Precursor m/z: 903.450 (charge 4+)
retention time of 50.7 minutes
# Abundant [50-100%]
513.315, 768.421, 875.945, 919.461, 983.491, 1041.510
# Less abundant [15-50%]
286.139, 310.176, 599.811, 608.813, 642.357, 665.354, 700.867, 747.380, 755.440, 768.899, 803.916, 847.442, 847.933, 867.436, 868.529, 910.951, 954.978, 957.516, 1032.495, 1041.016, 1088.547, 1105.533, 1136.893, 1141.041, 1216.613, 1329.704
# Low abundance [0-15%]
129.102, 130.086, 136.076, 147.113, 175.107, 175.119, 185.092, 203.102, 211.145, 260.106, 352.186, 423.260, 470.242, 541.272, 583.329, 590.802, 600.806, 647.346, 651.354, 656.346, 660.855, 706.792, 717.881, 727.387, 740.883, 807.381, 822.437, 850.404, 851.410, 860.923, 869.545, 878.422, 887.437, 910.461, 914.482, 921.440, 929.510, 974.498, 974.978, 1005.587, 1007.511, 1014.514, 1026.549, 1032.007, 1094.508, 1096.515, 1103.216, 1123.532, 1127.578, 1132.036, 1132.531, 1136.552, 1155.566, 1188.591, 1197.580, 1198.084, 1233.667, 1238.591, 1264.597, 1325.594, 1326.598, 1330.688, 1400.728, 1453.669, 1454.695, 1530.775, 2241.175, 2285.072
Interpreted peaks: a2 175.107 | y1 175.119 | b2-H2O 185.092 | b2 203.102 | int PI 211.145 | int MQ 260.106 | b3-H2O 286.139 | int PIMQ 470.242 | y4 513.315 | int PIMQL 583.329 | b10-H2O^2+ 599.811 | b10^2+ 608.813 | y5 642.357 | b11-H2O^2+ 656.346 | y11^2+ 660.855 | b11^2+ 665.354 | b12^2+ 700.867 | y12^2+ 717.881 | b6 747.380 | y6 755.440 | y14^2+ 803.916 | y15^2+ 847.442 | b15^2+ 851.410 | y16-NH3^2+ 867.436 | y7 868.529 | y16^2+ 875.945 | b16-NH3^2+ 878.422 | y17-H2O^2+ 910.461 | y17-NH3^2+ 910.951 | y17^2+ 919.461 | b17-H2O^2+ 921.440 | y18^2+ 954.978 | b8 957.516 | y19-H2O^2+ 974.498 | y19-NH3^2+ 974.978 | y19^2+ 983.491 | y8 1005.587 | y20-H2O^2+ 1032.007 | y20-NH3^2+ 1032.495 | y20^2+ 1041.016 | y20^2+ isotope 1041.510 | b9 1088.547 | y21-H2O^2+ 1096.515 | y21^2+ 1105.533 | y22-H2O^2+ 1132.036 | y22-NH3^2+ 1132.531 | y31^3+ 1136.552 | y31^3+ isotope 1136.893 | y22^2+ 1141.041 | y23-H2O^2+ 1188.591 | y23^2+ 1197.580 | y23^2+ isotope 1198.084 | b10 1216.613 | y10 1233.667 | b11 1329.704 | b12 1400.728
Match: TTTWTRPIMQLAEDGASGSATNSNNHLIEPQIR via the M+1 peak (fairly confident, 90%)
Formula: C152H245N47O53S
Protein match: E3 ubiquitin-protein ligase NEDD4-like (NEDD4L, Q96PU5)
Protein positions: 410-442
Order not shown by the fragments: T3-R6, P7-I8, A20-T21, P30-I32

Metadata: Organism of origin: Homo sapiens. Digest: trypsin. Ions fragmented via HCD.